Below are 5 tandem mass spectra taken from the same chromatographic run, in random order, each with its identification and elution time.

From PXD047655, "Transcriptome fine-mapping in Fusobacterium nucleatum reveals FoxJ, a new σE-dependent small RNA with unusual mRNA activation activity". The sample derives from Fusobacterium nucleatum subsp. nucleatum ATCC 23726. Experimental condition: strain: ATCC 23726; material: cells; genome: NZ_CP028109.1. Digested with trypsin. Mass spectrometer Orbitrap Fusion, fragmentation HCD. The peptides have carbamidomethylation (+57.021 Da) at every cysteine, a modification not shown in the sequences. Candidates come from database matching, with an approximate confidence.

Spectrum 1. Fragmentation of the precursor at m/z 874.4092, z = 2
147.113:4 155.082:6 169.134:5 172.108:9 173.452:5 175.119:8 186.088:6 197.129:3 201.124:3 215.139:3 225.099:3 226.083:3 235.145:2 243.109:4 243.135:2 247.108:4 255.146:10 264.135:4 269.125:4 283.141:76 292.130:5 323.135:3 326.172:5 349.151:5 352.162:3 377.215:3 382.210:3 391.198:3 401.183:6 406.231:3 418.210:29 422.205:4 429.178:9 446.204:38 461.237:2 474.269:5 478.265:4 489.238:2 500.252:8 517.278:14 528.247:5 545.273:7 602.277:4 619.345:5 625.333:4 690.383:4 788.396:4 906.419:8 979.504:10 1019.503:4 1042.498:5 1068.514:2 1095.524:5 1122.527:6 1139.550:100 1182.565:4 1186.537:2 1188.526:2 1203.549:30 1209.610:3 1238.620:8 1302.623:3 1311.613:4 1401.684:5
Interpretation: PGQYVPGNM[Oxidation]YFTTTR (prob. 99%)
Fragment ions: 155.082 [b(2)] | 175.119 [y(1)] | 255.146 [a(3)] | 269.125 [int(PGN)] | 283.141 [b(3)] | 349.151 [int(GQY)] | 377.215 [y(3)] | 391.198 [int(QYV)] | 418.210 [a(4)] | 429.178 [b(4)-NH3] | 446.204 [b(4)] | 461.237 [y(4)-NH3] | 478.265 [y(4)] | 517.278 [a(5)] | 528.247 [b(5)-NH3] | 545.273 [b(5)] | 602.277 [y(10)^2] | 625.333 [y(5)] | 788.396 [y(6)] | 1042.498 [y(9)-CH4SO] | 1139.550 [y(10)-CH4SO] | 1203.549 [y(10)] | 1238.620 [y(11)-CH4SO] | 1302.623 [y(11)] | 1401.684 [y(12)-CH4SO]
Retention time: 73.1 min

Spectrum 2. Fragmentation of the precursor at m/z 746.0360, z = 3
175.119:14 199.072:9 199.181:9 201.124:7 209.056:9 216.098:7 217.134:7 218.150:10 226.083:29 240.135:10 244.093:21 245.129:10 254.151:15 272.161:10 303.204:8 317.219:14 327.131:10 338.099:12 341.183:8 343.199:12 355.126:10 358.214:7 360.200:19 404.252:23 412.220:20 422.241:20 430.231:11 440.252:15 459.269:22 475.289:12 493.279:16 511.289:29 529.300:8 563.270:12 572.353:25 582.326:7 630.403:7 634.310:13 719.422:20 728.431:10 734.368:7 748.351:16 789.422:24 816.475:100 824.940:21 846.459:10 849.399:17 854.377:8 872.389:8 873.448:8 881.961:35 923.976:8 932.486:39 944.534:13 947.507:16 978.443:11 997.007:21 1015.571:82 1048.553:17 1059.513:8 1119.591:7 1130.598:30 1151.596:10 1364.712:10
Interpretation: ENETNAGRPHN[Deamidated]AQPFLVGGAR (prob. 99%)
Fragment ions: 175.119 [y(1)] | 216.098 [a(2)] | 217.134 [int(PF-CO)] | 226.083 [b(2)-H2O] | 244.093 [b(2)] | 245.129 [int(PF)] | 355.126 [b(3)-H2O] | 358.214 [int(PFL)] | 360.200 [y(4)] | 459.269 [y(5)] | 572.353 [y(6)] | 719.422 [y(7)] | 789.422 [y(15)^2] | 816.475 [y(8)] | 824.940 [y(16)^2] | 854.377 [b(8)-H2O] | 872.389 [b(8)] | 873.448 [y(17)-NH3^2] | 881.961 [y(17)^2] | 923.976 [y(18)-NH3^2] | 932.486 [y(18)^2] | 944.534 [y(9)] | 997.007 [y(19)^2] | 1015.571 [y(10)] | 1130.598 [y(11)] | 1364.712 [y(13)]
Retention time: 61.2 min

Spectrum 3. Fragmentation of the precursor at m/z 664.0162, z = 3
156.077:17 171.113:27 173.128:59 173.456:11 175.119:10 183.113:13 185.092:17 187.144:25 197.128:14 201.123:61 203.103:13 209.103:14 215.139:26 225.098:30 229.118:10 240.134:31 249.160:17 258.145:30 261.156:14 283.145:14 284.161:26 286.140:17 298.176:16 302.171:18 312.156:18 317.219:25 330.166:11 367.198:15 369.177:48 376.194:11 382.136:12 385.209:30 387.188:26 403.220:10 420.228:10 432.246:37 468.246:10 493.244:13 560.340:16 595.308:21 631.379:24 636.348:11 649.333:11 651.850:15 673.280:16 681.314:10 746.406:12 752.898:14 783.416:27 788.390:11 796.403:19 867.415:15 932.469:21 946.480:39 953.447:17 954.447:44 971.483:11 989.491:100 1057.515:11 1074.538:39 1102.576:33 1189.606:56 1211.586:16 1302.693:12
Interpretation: GDITVTTLSLGGEDAKN[Deamidated]GLK (prob. 98%)
Fragment ions: 258.145 [a(3)] | 284.161 [int(TVT-H2O)] | 286.140 [b(3)] | 302.171 [int(TVT)] | 312.156 [int(DIT-H2O)] | 317.219 [y(3)] | 330.166 [int(DIT)] | 369.177 [b(4)-H2O] | 387.188 [b(4)] | 403.220 [int(TVTT)] | 432.246 [y(4)] | 468.246 [b(5)-H2O] | 560.340 [y(5)] | 595.308 [y(12)^2] | 631.379 [y(6)] | 651.850 [y(13)^2] | 746.406 [y(7)] | 752.898 [y(15)^2] | 932.469 [y(9)] | 971.483 [y(10)-H2O] | 989.491 [y(10)] | 1102.576 [y(11)] | 1189.606 [y(12)] | 1302.693 [y(13)]
Retention time: 80.7 min

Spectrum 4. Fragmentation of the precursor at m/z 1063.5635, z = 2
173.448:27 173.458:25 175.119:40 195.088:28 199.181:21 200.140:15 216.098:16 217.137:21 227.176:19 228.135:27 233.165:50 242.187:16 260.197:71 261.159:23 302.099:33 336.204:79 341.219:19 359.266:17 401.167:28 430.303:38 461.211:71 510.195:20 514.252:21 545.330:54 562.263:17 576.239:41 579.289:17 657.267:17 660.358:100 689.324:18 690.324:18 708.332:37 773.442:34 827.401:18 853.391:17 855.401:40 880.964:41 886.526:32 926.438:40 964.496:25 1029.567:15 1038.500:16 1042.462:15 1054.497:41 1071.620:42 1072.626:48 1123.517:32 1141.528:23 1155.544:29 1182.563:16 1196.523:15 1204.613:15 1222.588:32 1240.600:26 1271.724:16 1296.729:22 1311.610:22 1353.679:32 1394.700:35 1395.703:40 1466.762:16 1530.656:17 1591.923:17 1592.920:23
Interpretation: VVHGGEEFAQSVLIN[Deamidated]DAVLK (prob. 99%)
Fragment ions: 195.088 [int(HG)] | 199.181 [int(LI-CO)] | 216.098 [int(QS)] | 227.176 [int(LI)] | 242.187 [y(2)-H2O] | 260.197 [y(2)] | 302.099 [int(N[Deamidated]DA)] | 336.204 [b(3)] | 359.266 [y(3)] | 401.167 [int(N[Deamidated]DAV)] | 430.303 [y(4)] | 545.330 [y(5)] | 562.263 [b(11)-H2O^2] | 579.289 [b(6)] | 660.358 [y(6)] | 690.324 [b(7)-H2O] | 708.332 [b(7)] | 773.442 [y(7)] | 827.401 [a(8)] | 855.401 [b(8)] | 886.526 [y(8)] | 926.438 [b(9)] | 964.496 [y(18)^2] | 1054.497 [b(10)] | 1072.626 [y(10)] | 1123.517 [b(11)-H2O] | 1141.528 [b(11)] | 1222.588 [b(12)-H2O] | 1240.600 [b(12)] | 1271.724 [y(12)] | 1353.679 [b(13)] | 1466.762 [b(14)]
Retention time: 91.3 min

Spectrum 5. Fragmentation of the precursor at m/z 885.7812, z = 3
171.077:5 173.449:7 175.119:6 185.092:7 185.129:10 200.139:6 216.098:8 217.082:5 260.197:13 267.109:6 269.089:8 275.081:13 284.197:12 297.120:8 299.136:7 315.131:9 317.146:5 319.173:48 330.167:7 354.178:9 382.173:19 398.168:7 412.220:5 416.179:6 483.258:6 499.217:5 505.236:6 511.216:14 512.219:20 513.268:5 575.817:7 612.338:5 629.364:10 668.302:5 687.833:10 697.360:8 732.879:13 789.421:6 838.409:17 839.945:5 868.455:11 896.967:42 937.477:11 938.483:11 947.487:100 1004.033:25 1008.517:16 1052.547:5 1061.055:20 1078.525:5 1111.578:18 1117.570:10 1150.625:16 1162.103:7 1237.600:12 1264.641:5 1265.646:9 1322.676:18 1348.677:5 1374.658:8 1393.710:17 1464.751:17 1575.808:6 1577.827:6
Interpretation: GSSTTTNITGGTIAAGDK[Methyl]AVGLYADGSR (prob. 90%)
Fragment ions: 175.119 [y(1)] | 185.129 [int(IA)] | 216.098 [int(TN)] | 299.136 [int(TTN-H2O)] | 315.131 [b(4)-H2O] | 317.146 [int(TTN)] | 319.173 [y(3)] | 416.179 [b(5)-H2O] | 505.236 [y(5)] | 575.817 [y(11)^2] | 668.302 [y(6)] | 697.360 [y(14)^2] | 732.879 [y(15)^2] | 789.421 [y(16)^2] | 838.409 [y(8)] | 839.945 [y(17)^2] | 868.455 [y(18)^2] | 896.967 [y(19)^2] | 937.477 [y(9)] | 938.483 [y(20)-H2O^2] | 947.487 [y(20)^2] | 1004.033 [y(21)^2] | 1008.517 [y(10)] | 1052.547 [y(22)-NH3^2] | 1061.055 [y(22)^2] | 1111.578 [b(24)^2] | 1150.625 [y(11)] | 1162.103 [y(24)^2] | 1265.646 [y(12)] | 1322.676 [y(13)] | 1393.710 [y(14)] | 1464.751 [y(15)] | 1577.827 [y(16)]
Retention time: 79.9 min